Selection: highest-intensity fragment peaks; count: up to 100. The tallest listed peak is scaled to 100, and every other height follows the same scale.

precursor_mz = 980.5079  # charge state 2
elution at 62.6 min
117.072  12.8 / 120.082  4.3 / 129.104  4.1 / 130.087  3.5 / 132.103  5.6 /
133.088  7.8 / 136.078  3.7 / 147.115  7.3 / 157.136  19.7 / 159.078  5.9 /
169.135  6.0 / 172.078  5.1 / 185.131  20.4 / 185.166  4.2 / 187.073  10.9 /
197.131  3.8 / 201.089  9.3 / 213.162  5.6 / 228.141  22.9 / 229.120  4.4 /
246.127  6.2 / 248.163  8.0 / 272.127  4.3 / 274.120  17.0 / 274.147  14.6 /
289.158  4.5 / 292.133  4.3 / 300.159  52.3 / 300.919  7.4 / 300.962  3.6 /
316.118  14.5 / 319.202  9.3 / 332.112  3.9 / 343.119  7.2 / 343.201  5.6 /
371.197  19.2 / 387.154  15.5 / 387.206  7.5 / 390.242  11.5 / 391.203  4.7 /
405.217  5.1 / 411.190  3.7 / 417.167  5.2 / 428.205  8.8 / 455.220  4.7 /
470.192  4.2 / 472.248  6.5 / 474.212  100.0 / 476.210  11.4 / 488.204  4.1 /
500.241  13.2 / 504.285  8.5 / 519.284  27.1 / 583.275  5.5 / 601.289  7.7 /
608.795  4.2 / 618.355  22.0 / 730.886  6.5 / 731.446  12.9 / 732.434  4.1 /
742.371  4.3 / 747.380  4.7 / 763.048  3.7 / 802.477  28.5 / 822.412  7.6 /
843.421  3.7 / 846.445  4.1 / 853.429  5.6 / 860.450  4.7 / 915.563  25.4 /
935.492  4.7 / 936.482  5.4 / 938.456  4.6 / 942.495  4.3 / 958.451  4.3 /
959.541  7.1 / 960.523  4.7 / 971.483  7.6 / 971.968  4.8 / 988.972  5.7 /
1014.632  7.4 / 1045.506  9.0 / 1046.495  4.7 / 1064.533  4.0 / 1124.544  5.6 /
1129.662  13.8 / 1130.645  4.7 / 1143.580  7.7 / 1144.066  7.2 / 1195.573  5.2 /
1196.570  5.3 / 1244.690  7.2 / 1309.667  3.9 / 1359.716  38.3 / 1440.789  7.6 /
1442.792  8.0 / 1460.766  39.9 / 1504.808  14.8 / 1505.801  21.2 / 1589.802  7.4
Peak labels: y1 +K (147.12), y2 +T (248.16), y3 +A (319.20), y4 +A (390.24), y5 +E (519.28), y6 +V (618.36), y7 +L (731.45), y8 +A (802.48), y9 +I (915.56), y10 +V (1014.63), y11 +D (1129.66), y12 +D (1244.69), y13 +N[Deamidated] (1359.72), y14 +T (1460.77), y14++ (730.89), y15 +E (1589.80), b2 +AL (185.13), b3 +D (300.16), b4 +A (371.20), b5 +E (500.24), b6 +T (601.29), y1-H2O (129.10), y1-NH3 (130.09), y16-NH3++ (822.41), b6-H2O (583.28), a2 (157.14), a4 (343.20), a5 (472.25), internal DA-CO (159.08), internal VI-CO (185.17), internal DA (187.07), internal AE (201.09), internal VI (213.16), internal LD (229.12), internal EAA (272.13), internal DAE (316.12), internal TN[Deamidated]D (332.11), internal DAET (417.17)
Ranked matches:
1. ALDAETN[Deamidated]DDVIALVEAATK (confidence 99%)
Calculated monoisotopic mass: 1958.9684 Da | Taxon: Leuconostoc gasicomitatum | Observed mass: 1959.001 Da

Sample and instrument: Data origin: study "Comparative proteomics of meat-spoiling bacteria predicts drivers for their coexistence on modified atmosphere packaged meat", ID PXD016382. Experimental condition: material: bacterial cells; medium: meat simulation medium; time: exponential growth phase. Protease: trypsin. Spectra from Q Exactive HF-X, fragmentation method HCD.